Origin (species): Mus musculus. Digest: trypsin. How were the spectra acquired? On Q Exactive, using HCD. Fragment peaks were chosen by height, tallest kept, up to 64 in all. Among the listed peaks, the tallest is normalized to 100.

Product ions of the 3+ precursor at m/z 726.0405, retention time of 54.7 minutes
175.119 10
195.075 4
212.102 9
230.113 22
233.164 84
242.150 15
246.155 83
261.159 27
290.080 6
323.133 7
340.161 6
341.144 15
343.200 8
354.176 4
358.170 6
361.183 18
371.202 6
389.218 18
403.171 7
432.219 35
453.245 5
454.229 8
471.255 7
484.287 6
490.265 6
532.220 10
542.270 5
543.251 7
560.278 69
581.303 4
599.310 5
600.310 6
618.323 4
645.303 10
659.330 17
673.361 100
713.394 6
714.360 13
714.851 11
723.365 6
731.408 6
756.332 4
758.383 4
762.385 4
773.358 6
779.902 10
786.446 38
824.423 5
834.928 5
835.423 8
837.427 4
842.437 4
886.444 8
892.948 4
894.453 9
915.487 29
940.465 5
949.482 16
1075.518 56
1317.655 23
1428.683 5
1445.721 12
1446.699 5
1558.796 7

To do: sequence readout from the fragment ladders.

With a charge of 3+, the precursor at m/z 726.0405 amounts to 2175.100 Da as a neutral molecule.

y series, read from the C-terminus, starting from water plus a proton (19.018):
y1 175.119: +156.101 = R
y2 246.155: +71.036 = A
y3 361.183: +115.028 = D
y4 432.219: +71.036 = A
y5 560.278: +128.059 = Q
y6 673.361: +113.083 = L/I
y7 786.446: +113.085 = L/I
y8 915.487: +129.041 = E
y9 1075.518: +160.031 = C(+57.02)
y ion 1317.655: +242.137 = a gap consistent with E + L/I, or K + N
y ion 1445.721: +128.066 = Q
y ion 1558.796: +113.075 = L/I
Step from the final y ion to the whole peptide (MH+): 617.31 = an unassigned stretch

b ladder (N-terminus first), start = proton (1.007):
b2 261.159: +260.152 = a gap consistent with F + L/I
b3 389.218: +128.059 = Q
b4 490.265: +101.047 = T
b5 618.323: +128.058 = Q
b6 731.408: +113.085 = L/I

Reading, N- to C-terminus: [260.152]QTQLQ[242.137]C(cam)ELLQADAR (unresolved stretches are given as masses). L stands for leucine or isoleucine, which have the same mass.

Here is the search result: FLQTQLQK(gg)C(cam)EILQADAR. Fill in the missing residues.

260.152 = FL (calculated 260.152)
242.137 = K(gg) (calculated 242.138)
Whole peptide: calculated 2175.111 Da, measured 2175.100.

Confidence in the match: 99%
Peak identities: 175.119 y1; 212.102 int. QT-H2O; 230.113 int. QT; 233.164 a2; 242.150 int. LQ; 246.155 y2; 261.159 b2; 290.080 int. C(cam)E; 340.161 int. QTQ-H2O; 343.200 int. LQT; 358.170 int. QTQ; 361.183 y3; 371.202 int. QK(gg); 389.218 b3; 432.219 y4; 471.255 int. LQTQ; 484.287 int. LQK(gg); 490.265 b4; 532.220 int. K(gg)C(cam)E; 542.270 y5-H2O; 543.251 y5-NH3; 560.278 y5; 600.310 b5-H2O; 618.323 b5; 645.303 int. K(gg)C(cam)EI; 659.330 y10^2; 673.361 y6; 713.394 b6-H2O; 714.360 y11-H2O^2; 714.851 y11-NH3^2; 723.365 y11^2; 731.408 b6; 779.902 y12^2; 786.446 y7; 834.928 y13-H2O^2; 835.423 y13-NH3^2; 842.437 b7-NH3; 894.453 y14^2; 915.487 y8; 949.482 y15-H2O^2; 1075.518 y9; 1317.655 y10; 1428.683 y11-NH3; 1445.721 y11; 1558.796 y12